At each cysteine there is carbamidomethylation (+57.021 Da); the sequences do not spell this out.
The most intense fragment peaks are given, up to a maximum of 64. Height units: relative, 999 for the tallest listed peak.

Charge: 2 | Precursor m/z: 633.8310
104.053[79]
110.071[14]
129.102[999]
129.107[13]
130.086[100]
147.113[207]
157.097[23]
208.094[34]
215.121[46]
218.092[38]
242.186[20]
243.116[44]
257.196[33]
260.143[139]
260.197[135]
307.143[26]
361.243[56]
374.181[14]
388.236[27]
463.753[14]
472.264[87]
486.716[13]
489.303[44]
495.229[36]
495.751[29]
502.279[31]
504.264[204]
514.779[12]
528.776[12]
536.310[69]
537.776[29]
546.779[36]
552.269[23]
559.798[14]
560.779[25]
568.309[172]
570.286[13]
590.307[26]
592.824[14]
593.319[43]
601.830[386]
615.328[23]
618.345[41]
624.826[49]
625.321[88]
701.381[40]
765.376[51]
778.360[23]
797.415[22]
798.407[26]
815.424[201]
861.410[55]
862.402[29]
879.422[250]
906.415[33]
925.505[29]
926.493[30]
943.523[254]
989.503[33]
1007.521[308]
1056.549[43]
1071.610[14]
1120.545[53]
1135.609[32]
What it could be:
1. MKKNM(+15.99)EQTIK - high
Modified residues: oxidation on M5
Theoretical neutral mass: 1265.6472 Da
Share of listed intensity explained: 89%
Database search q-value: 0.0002
Precursor neutral mass: 1265.647 Da
Order not shown by the fragments: none
Fragment annotation:
ion	m/z
Imm-M	104.05
y1-H2O+	129.10
y1-NH3+	130.09
y1+	147.11
y2-H2O+	242.19
b2-NH3+	243.12
int. KK	257.20
b2+	260.14
y2+	260.20
y3+	361.24
b3+	388.24
y8-CH4SO++	472.26
y4+	489.30
b8-H2O++	495.23
y8-NH3++	495.75
b4+	502.28
y8++	504.26
y9-CH4SO++	536.31
b9-NH3++	552.27
y9-NH3++	559.80
b9++	560.78
y9++	568.31
precursor-CH4SO++	601.83
y5+	618.35
precursor-H2O++	624.83
precursor-NH3++	625.32
y6-CH4SO+	701.38
y6+	765.38
b6+	778.36
y7-CH4SO+	815.42
y7-H2O+	861.41
y7-NH3+	862.40
y7+	879.42
b7+	906.42
y8-CH4SO+	943.52
y8-H2O+	989.50
y8+	1007.52
b9-CH4SO+	1056.55
y9-CH4SO+	1071.61
b9+	1120.55
y9+	1135.61

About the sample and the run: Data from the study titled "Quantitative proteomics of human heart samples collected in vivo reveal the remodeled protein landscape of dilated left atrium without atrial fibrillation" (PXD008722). The sample under study is from Homo sapiens. The sample: material: right atrium biopsy; clinical group: mitral valve regurgitation; fraction: 11. Proteolysis: trypsin. Instrument: Q Exactive, HCD.